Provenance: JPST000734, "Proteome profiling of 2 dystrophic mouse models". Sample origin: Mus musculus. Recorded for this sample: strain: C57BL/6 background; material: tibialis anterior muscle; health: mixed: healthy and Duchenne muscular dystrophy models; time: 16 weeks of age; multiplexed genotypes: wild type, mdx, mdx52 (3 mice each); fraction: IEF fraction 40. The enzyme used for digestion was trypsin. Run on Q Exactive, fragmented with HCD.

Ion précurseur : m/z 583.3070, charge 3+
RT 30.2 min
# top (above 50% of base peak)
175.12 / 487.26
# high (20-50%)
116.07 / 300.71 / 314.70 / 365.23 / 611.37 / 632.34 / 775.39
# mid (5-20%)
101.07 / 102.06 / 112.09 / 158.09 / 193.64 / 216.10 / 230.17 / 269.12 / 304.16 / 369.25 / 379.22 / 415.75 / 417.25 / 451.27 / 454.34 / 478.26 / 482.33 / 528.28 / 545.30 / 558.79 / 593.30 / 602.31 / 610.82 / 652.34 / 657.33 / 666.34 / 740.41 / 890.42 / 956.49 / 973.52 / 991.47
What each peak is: 175.12 (y1 +R), 304.16 (y2 +E), 417.25 (y3 +L), 545.30 (y4 +Q), 632.34 (y5 +S), 775.39 (y6 +E[Methyl]), 890.42 (y7 +D), 991.47 (y8 +T), 193.64 (b1++ +[TMT6plex]-R), 314.70 (b3++ +LE), 379.22 (b4++ +E), 973.52 (b6 +TD), 487.26 (b6++), 558.79 (b7++ +E[Methyl]), 602.31 (b8++ +S), 666.34 (b9++ +Q), 158.09 (y1-NH3), 528.28 (y4-NH3), 482.33 (b2-NH3), 611.37 (b3-NH3), 740.41 (b4-NH3), 956.49 (b6-NH3), 478.26 (b6-H2O++), 593.30 (b8-H2O++), 657.33 (b9-H2O++), 216.10 (SQ internal), 101.07 (immonium Q), 102.06 (immonium E), 112.09 (immonium R-NH3), 230.17 (intact tag)
Proposed sequence: [TMT6plex]-RLEETDE[Methyl]SQLER
P(correct): 0.90
Chemical formula: C69[13C]4H123N20[15N]O28 | Calculated monoisotopic mass: 1746.8951 Da | Mass error: +2.3 ppm | Intensity explained: 79% | Cleavages seen: 10 of 11 | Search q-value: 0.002 | Protein match: Titin (Ttn, A2ASS6) | Location: 1448-1459 | Protein's organism: Mus musculus | Residues whose order the peaks leave open: L2-E3